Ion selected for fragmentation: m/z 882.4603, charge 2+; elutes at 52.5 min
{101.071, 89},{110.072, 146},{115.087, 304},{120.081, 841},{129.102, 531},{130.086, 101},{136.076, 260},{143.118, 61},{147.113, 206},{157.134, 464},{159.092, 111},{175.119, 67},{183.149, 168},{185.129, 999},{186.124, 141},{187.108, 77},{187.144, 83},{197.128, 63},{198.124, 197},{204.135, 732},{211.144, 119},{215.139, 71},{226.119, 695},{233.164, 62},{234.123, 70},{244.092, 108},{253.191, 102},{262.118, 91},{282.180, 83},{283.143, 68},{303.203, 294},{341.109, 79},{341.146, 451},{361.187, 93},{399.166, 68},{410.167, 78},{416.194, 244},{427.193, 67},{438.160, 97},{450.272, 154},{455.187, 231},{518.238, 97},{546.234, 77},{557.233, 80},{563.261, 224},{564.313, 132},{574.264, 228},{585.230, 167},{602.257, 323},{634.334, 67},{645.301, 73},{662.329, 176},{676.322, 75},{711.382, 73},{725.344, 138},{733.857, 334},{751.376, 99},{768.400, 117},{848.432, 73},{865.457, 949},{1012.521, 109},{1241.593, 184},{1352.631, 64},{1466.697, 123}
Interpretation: IAIPQDNFPGFNFVGK
Assignment confidence: 99%
Other possibilities: n/a
Calculated monoisotopic mass: 1762.9043 Da | Bonds covered: 12 of 15 | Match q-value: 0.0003 | Precursor neutral mass: 1762.906 Da
Peak annotations:
101.071: imm(Q)
120.081: imm(F)
129.102: y1-H2O
130.086: y1-NH3
147.113: y1
157.134: a2
183.149: IP-CO internal
185.129: b2
186.124: y2-H2O
187.108: y2-NH3
198.124: PQ-CO internal
204.135: y2
211.144: IP internal
226.119: PQ internal
234.123: NF-CO internal
244.092: QD internal
262.118: NF internal
282.180: AIP internal
303.203: y3
341.146: PQD internal
361.187: NFV internal
416.194: NFPG internal
450.272: y4
455.187: PQDN internal
563.261: PGFNF internal
564.313: y5
602.257: PQDNF internal
662.329: PGFNFV internal
676.322: y12-H2O++
711.382: y6
725.344: y13-NH3++
733.857: y13++
751.376: y7-NH3
768.400: y7
848.432: y8-NH3
865.457: y8
1012.521: y9
1241.593: y11
1352.631: y12-NH3
1466.697: y13

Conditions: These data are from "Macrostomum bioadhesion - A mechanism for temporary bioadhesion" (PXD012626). Organism: Macrostomum lignano. Peptides were generated by digestion with trypsin. Fragmentation by HCD; spectra measured on Q Exactive.